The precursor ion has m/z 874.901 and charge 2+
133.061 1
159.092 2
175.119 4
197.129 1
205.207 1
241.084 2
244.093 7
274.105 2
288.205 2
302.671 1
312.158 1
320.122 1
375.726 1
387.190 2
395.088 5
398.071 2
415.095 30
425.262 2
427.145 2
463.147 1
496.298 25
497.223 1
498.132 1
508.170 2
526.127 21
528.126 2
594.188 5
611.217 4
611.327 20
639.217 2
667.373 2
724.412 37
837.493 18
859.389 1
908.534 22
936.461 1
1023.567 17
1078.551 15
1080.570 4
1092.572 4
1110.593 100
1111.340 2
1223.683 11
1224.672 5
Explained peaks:
y1 +R: 175.119
y2 +L: 288.205
y3 +H: 425.262
y4 +A: 496.298
y5 +D: 611.327
y6 +L: 724.412
y7 +I: 837.493
y8 +A: 908.534
y9 +D: 1023.567
y10 +S: 1110.593
y11 +I: 1223.683
b3 +MC[Trioxidation]D: 398.071
b4 +Q: 526.127
b5 +I: 639.217
y10-18: 1092.572
y12-18^2+: 667.373
a4: 498.132
a5: 611.217
internal DQ: 244.093
internal SDA: 274.105
internal ISDA: 387.190
internal C[Trioxidation]DQ: 395.088
internal C[Trioxidation]DQI: 508.170
Call: MC[Trioxidation]DQISDAILDAHLR
Estimated probability: 85%
Elemental formula: C70H117N21O27S2 | Calculated monoisotopic mass: 1747.7869 Da | Matched intensity: 79% | Bonds covered: 12 of 14 | Observed mass: 1747.787 Da | Order not fixed by the main ion series: M1-D3

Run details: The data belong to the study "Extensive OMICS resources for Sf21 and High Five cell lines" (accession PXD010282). The study covers Spodoptera frugiperda and Trichoplusia ni. Sample details: strain: High Five; material: cells; extract: tryptic peptides, high pH reversed-phase prefractionated; method: MaxQuant Andromeda peak list, HCD FTMS. The proteins were cleaved with trypsin. The software merged each recognised isotope cluster into one peak at charge 1.